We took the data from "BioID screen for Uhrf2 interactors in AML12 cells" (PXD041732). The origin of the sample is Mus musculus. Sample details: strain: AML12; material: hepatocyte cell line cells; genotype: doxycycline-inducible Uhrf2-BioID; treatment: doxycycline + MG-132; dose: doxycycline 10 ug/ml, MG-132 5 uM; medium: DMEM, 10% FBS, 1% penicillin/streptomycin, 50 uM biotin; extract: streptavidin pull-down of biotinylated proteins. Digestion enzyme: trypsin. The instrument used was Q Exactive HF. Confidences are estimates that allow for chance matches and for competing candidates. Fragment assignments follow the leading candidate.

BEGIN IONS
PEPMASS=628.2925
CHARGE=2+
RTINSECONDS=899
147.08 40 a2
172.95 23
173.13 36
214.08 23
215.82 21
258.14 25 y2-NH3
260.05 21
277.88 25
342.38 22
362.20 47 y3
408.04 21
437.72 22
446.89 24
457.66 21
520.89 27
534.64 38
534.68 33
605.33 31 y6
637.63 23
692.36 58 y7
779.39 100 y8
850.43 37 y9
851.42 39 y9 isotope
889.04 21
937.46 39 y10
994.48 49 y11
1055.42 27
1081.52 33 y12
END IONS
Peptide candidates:
1) SSSGSASSGSVSQK: near certain
Chemical formula: C47H82N16O24
Precursor error: +1.3 ppm
Bond coverage: 8 of 13
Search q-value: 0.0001
Organism: Mus musculus